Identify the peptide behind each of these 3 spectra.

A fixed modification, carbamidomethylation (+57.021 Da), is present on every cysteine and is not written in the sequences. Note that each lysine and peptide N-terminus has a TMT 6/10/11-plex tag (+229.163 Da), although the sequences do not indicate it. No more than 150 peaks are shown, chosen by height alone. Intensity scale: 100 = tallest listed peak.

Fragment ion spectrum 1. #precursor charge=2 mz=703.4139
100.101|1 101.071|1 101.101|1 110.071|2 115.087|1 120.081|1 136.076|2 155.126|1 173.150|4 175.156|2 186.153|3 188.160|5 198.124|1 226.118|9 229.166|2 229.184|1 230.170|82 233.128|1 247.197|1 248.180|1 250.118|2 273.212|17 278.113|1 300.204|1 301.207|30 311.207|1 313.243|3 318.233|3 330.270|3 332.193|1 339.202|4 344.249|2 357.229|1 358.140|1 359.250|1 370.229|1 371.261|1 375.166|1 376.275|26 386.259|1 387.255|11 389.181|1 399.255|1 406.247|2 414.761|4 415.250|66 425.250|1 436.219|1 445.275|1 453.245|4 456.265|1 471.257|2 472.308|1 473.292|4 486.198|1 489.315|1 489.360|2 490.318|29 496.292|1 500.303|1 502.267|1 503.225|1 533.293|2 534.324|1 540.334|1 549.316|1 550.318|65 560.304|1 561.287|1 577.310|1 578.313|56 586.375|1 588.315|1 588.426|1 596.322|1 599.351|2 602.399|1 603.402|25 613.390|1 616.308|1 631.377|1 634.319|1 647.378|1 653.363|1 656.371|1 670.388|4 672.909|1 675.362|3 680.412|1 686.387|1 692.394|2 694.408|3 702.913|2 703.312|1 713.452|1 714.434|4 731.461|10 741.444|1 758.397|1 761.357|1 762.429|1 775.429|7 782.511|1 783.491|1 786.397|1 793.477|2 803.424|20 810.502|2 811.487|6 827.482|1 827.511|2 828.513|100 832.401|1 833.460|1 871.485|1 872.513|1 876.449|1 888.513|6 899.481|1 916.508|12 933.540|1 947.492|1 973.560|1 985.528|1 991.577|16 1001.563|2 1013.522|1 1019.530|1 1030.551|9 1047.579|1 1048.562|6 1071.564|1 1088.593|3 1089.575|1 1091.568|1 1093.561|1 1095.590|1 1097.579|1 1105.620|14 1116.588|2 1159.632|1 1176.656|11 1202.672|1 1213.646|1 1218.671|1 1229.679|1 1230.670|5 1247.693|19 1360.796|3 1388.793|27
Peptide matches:
1. ANYPQLNK - almost certain
Mass error: +0.1 ppm
Source protein: Putative peptidyl-prolyl cis-trans isomerase (SAV0954, Q99VD4)
Location: 2-9
Peak annotations: 828.513: y5; 230.170: whole tag; 415.250: b2; 550.318: a3; 578.313: b3; 301.207: b1; 490.318: y2; 376.275: y1; 603.402: y3; 803.424: b5; 273.212: a1; 991.577: y6; 1105.620: y7; 916.508: b6; 387.255: a2; 731.461: y4; 226.118: internal PQ; 1030.551: b7; 775.429: a5; 888.513: a6; 811.487: y5-NH3; 414.761: y5++; 473.292: y2-NH3; 714.434: y4-NH3; 339.202: internal PQL; 453.245: internal PQLN; 694.408: precursor-H2O++; 1088.593: y7-NH3; 675.362: b4; 250.118: internal NY-CO; 406.247: y5-NH3++; 136.076: imm(Y); 786.397: b5-NH3; 713.452: y4-H2O; 1013.522: b7-NH3; 198.124: internal PQ-CO; 899.481: b6-NH3; 560.304: b3-H2O; 389.181: internal YPQ; 278.113: internal NY; 101.071: imm(Q); 496.292: y6++; 503.225: internal NYPQ; 502.267: internal YPQL; 586.375: y3-NH3; 375.166: internal NYP; 561.287: b3-NH3; 359.250: y1-NH3; 472.308: y2-H2O

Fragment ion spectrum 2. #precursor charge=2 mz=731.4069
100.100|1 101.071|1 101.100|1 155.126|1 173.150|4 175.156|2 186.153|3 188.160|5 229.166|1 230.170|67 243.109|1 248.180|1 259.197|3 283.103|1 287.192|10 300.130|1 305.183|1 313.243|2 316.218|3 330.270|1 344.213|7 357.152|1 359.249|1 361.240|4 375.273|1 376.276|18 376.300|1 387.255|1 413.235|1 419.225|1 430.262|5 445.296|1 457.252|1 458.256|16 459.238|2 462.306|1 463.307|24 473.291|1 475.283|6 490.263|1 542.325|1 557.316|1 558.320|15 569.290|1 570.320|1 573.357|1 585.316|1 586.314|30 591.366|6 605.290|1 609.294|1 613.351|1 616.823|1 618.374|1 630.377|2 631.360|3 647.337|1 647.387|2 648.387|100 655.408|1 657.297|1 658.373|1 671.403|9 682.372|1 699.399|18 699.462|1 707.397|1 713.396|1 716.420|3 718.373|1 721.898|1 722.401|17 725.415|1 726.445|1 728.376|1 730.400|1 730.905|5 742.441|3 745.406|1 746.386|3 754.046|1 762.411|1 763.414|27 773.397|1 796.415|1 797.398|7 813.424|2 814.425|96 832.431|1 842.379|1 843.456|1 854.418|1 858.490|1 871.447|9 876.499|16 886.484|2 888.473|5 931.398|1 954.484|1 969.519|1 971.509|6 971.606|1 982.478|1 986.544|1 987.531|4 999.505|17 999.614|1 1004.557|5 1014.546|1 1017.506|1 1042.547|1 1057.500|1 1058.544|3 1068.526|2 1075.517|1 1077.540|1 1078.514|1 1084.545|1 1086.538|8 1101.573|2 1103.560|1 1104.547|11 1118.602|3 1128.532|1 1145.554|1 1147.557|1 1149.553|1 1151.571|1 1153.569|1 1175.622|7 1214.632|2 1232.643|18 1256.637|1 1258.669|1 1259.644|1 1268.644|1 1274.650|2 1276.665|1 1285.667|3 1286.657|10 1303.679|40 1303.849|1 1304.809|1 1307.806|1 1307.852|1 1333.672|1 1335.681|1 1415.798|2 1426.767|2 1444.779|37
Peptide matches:
1. GGNQLDGQSK - almost certain
Mass error: +0.2 ppm
Peak annotations: 648.387: y4; 814.425: b6; 230.170: whole tag; 586.314: b4; 763.414: y5; 463.307: y2; 699.399: b5; 376.276: y1; 999.505: b8; 722.401: precursor-H2O++; 876.499: y6; 458.256: b3; 558.320: a4; 287.192: b1; 671.403: a5; 871.447: b7; 1086.538: b9; 344.213: b2; 1175.622: y9; 797.398: b6-NH3; 971.509: a8; 591.366: y3; 430.262: a3; 1004.557: y7; 987.531: y7-NH3; 259.197: a1; 631.360: y4-NH3; 1118.602: y8; 746.386: y5-NH3; 1058.544: a9; 316.218: a2; 1068.526: b9-H2O; 1101.573: y8-NH3; 630.377: y4-H2O; 982.478: b8-NH3; 745.406: y5-H2O; 986.544: y7-H2O; 445.296: y2-H2O; 796.415: b6-H2O; 573.357: y3-H2O; 101.071: imm(Q); 858.490: y6-H2O; 300.130: internal GNQ; 854.418: b7-NH3; 243.109: internal NQ; 682.372: b5-NH3; 569.290: b4-NH3; 359.249: y1-NH3; 843.456: a7

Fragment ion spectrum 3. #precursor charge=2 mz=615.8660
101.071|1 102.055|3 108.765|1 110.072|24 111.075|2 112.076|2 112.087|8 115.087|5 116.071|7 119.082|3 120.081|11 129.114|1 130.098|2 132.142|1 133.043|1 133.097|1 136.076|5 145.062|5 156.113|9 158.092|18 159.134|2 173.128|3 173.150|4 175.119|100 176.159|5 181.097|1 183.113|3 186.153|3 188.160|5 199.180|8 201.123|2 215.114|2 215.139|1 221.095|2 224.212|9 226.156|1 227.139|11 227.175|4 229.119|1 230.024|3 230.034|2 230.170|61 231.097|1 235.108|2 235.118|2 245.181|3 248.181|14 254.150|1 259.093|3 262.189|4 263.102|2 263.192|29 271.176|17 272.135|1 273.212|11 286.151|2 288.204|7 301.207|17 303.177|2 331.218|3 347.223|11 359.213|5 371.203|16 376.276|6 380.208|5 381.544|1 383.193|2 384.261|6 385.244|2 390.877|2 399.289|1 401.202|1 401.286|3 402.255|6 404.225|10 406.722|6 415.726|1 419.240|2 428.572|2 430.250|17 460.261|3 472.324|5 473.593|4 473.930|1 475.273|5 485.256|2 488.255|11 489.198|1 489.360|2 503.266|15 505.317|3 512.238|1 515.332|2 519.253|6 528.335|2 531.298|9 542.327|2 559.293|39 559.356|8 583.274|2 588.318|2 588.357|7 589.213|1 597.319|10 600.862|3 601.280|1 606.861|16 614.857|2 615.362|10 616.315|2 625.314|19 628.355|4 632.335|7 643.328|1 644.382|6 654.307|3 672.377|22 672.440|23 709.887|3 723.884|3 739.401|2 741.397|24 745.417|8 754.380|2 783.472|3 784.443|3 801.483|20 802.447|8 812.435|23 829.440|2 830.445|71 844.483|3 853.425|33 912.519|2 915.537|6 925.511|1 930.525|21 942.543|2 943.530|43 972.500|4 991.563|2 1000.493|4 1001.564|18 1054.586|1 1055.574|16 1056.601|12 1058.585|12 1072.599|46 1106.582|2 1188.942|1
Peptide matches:
1. AEEISALLR - almost certain
Mass error: -0.6 ppm
Source protein: ATP synthase subunit alpha (atpA, P63675)
Location: 5-13
Peak annotations: 175.119: y1; 830.445: b6; 230.170: whole tag; 943.530: b7; 559.293: b3; 741.397: b5-H2O; 672.440: y6; 812.435: b6-H2O; 672.377: b4; 930.525: y8; 801.483: y7; 158.092: y1-NH3; 430.250: b2; 271.176: y2-NH3; 301.207: b1; 606.861: precursor-H2O++; 273.212: a1; 531.298: a3; 559.356: y5; 112.087: imm(R-NH3); 199.180: internal LL-CO; 802.447: a6; 288.204: y2; 402.255: a2; 384.261: y3-NH3; 915.537: a7; 644.382: a4; 472.324: y4; 227.175: internal LL; 401.286: y3; 259.093: internal EE; 173.128: internal IS-CO; 783.472: y7-H2O; 183.113: internal IS-H2O; 102.055: imm(E); 201.123: internal IS; 912.519: y8-H2O; 385.244: internal ISAL; 542.327: y5-NH3; 925.511: b7-H2O; 231.097: internal EE-CO; 129.114: imm(R); 401.202: internal EISA

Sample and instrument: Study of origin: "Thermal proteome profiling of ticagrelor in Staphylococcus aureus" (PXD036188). Sample from Staphylococcus aureus. Two-dimensional thermal proteome profiling (temperature and ticagrelor concentration) was used to find proteins whose stability or abundance changes when Staphylococcus aureus lysate or live cells are exposed to the antiplatelet drug ticagrelor. This was part of a study of drug combinations in Gram-positive bacteria, where ticagrelor synergised with cationic antibiotics. Conditions of this sample: tmt mix: ticagrelor doses and temperatures (2D thermal proteome profiling). Protease: trypsin. The spectra were recorded on Q Exactive.